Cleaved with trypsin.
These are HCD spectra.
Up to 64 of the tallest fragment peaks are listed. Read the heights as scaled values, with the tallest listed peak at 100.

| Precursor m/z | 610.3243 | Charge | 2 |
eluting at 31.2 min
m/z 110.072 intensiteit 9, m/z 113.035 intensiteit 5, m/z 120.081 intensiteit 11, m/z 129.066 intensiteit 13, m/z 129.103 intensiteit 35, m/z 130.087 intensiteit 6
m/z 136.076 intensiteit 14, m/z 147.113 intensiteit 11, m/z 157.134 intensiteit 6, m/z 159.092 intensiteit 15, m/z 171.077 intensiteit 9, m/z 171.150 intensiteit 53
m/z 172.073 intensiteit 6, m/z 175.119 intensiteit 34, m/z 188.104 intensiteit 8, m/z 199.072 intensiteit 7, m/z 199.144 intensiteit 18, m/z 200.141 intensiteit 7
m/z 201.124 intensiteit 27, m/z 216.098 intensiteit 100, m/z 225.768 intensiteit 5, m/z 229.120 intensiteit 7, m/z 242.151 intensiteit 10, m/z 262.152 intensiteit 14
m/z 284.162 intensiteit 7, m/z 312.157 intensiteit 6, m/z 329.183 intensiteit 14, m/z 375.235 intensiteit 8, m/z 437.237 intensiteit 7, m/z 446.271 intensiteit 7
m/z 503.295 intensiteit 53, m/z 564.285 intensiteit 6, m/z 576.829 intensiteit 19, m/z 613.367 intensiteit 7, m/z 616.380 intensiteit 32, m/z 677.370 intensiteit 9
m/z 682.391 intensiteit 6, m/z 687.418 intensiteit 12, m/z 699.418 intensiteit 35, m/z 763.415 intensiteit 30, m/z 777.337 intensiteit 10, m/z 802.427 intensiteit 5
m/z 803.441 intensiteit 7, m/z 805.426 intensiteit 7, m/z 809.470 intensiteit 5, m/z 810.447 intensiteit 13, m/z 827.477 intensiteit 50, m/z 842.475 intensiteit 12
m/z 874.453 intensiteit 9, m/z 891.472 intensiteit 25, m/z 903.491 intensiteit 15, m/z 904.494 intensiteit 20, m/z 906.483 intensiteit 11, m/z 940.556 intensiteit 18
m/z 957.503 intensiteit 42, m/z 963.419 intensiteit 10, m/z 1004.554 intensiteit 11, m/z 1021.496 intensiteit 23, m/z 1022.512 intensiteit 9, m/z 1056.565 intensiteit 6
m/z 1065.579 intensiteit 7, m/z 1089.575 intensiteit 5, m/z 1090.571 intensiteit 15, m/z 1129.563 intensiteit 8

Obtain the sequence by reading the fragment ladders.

Precursor: m/z 610.3243; charge: 2+; neutral mass: 1218.634 Da.

y ions, from the C-terminus, starting at water plus a proton (19.018):
y1 175.119: +156.101 = R
y2 262.152: +87.033 = S
y3 375.235: +113.083 = L/I
y4 446.271: +71.036 = A
y5 503.295: +57.024 = G
y6 616.380: +113.085 = L/I
y7 763.415: +147.035 = M(+15.99)
y8 891.472: +128.057 = Q
y9 1004.554: +113.082 = L/I
Delta mass, final y ion to intact peptide (MH+): 215.09 = a gap that fits N + T, or Q + S (order open)

b series, read from the N-terminus, beginning at a proton (1.007):
b2 216.098: +215.091 = a gap that fits N + T, or Q + S (order open)
b3 329.183: +113.085 = L/I

These singly charged ions give only part of the sequence: {215.091}LQM(ox)LGALSR. Any L could be I.

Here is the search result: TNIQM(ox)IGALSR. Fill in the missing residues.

215.091 = TN (calculated 215.091)
Its calculated mass is 1218.639 Da, and the precursor gives 1218.634.

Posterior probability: 99%
Marked peaks: 175.119 y(1) | 262.152 y(2) | 375.235 y(3) | 446.271 y(4) | 503.295 y(5) | 616.380 y(6) | 763.415 y(7) | 891.472 y(8) | 1004.554 y(9) | 216.098 b(2) | 329.183 b(3) | 699.418 y(7)-CH4SO | 827.477 y(8)-CH4SO | 874.453 y(8)-NH3 | 437.237 y(8)-H2O^2 | 940.556 y(9)-CH4SO | 199.072 b(2)-NH3 | 312.157 b(3)-NH3 | 188.104 a(2) | 242.151 int(IGA)